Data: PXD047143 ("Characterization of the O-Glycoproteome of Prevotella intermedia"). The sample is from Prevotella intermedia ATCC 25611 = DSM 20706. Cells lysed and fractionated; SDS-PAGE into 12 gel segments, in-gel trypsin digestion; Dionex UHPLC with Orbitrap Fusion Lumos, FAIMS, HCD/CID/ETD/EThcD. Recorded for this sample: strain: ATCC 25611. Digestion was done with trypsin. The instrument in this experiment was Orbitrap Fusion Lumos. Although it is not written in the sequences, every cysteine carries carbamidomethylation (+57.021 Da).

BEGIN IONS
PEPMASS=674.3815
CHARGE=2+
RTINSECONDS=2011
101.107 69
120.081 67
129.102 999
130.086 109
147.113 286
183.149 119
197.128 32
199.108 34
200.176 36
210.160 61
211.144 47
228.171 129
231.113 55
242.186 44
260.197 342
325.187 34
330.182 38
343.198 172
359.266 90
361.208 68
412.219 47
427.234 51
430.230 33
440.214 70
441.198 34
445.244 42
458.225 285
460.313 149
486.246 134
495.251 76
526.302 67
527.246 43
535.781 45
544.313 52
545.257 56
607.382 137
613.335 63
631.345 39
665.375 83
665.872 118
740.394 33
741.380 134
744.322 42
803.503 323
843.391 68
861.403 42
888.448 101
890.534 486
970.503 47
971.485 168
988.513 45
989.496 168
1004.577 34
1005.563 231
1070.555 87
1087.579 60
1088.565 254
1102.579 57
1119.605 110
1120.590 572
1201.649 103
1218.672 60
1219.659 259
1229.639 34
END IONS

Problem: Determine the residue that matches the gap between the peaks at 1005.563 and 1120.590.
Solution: Here the gap is 115.027, a match for aspartate (D) with its residue mass of 115.027.

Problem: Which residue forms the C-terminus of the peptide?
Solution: Lysine (K).

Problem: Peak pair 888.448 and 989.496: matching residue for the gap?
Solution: It works out to 101.048, which fits threonine (T) (residue mass 101.048).

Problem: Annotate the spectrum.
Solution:
m/z 147.11: y(1) +K
m/z 260.20: y(2) +I
m/z 359.27: y(3) +V
m/z 460.31: y(4) +T
m/z 607.38: y(5) +F
m/z 803.50: y(7) +PV
m/z 890.53: y(8) +S
m/z 1005.56: y(9) +N(+0.98)
m/z 1120.59: y(10) +D
m/z 1219.66: y(11) +V
m/z 228.17: b(2) +KV
m/z 343.20: b(3) +D
m/z 458.23: b(4) +N(+0.98)
m/z 545.26: b(5) +S
m/z 741.38: b(7) +PV
m/z 888.45: b(8) +F
m/z 989.50: b(9) +T
m/z 495.25: b(9)^2
m/z 1088.57: b(10) +V
m/z 1201.65: b(11) +I
m/z 129.10: y(1)-18
m/z 130.09: y(1)-17
m/z 242.19: y(2)-18
m/z 1102.58: y(10)-18
m/z 210.16: b(2)-18
m/z 211.14: b(2)-17
m/z 325.19: b(3)-18
m/z 440.21: b(4)-18
m/z 441.20: b(4)-17
m/z 527.25: b(5)-18
m/z 971.49: b(9)-18
m/z 486.25: b(9)-18^2
m/z 1070.56: b(10)-18
m/z 535.78: b(10)-18^2
m/z 101.11: a(1)
m/z 200.18: a(2)
m/z 430.23: a(4)
m/z 665.38: parent-18^2
m/z 665.87: parent-17^2
m/z 197.13: int. PV
m/z 445.24: int. PVFT
m/z 544.31: int. PVFTV
m/z 120.08: imm F

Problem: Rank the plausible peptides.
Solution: KVDN(+0.98)SPVFTVIK - high, 99%

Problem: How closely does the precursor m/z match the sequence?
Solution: The calculated m/z is 674.3796, so the error is +2.9 ppm.